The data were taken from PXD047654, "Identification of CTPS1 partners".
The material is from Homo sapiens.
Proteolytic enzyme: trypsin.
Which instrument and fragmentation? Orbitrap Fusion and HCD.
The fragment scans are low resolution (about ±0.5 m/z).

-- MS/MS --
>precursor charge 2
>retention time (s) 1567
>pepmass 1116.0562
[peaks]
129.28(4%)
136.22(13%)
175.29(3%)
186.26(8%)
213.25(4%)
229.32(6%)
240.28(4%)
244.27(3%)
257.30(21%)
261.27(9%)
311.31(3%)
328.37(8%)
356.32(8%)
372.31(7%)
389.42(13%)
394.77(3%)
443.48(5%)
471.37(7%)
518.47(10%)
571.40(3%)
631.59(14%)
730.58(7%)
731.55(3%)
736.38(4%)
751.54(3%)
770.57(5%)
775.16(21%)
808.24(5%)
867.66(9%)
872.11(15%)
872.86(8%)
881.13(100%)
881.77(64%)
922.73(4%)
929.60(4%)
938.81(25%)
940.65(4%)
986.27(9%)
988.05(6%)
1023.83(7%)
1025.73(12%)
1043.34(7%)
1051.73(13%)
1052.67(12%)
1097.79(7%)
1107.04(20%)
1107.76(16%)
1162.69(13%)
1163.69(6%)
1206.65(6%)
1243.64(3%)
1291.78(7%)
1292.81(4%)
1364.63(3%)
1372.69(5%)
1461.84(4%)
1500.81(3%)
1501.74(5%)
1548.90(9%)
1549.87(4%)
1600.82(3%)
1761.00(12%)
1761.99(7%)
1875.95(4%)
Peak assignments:
ion	m/z
y17^2+	881.13
y9 or y18^2+	938.81
y15^2+	775.16
b4	257.30
prec-H2O^2+	1107.04
y17-H2O^2+	872.11
y6	631.59
y4	389.42
b12-H2O	1051.73
y11	1162.69
y10	1025.73
y17	1761.00
y5	518.47
y8	867.66
b20^2+	986.27
y3	261.27
y15	1548.90
b5	356.32
b3	186.26
a5	328.37
b6	471.37
y20^2+	1023.83
b22^2+	1043.34
y12	1291.78
y4-NH3	372.31
y17 M+1	1761.99
y7	730.58
a4	229.32
y19^2+	988.05
b13	1206.65
y11 M+1	1163.69
b16	1501.74
b9	770.57
a6	443.48
y14	1461.84
y1-H2O	129.28
b11	940.65
y18-H2O^2+	929.60
b4-NH3	240.28
y15 M+1	1549.87
y18	1875.95
y12 M+1	1292.81
b16^2+	751.54
b17	1600.82
b15	1364.63
y3-NH3	244.27
Candidate peptides:
1) GGAAVDPDSGLEHSAHVLEKGGK, 0.99
Calculated mass: 2230.0978 Da | Mass error: +0.0 ppm | Explained intensity: 75% | Bond coverage: 16 of 22 | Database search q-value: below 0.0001 | Observed mass: 2230.098 Da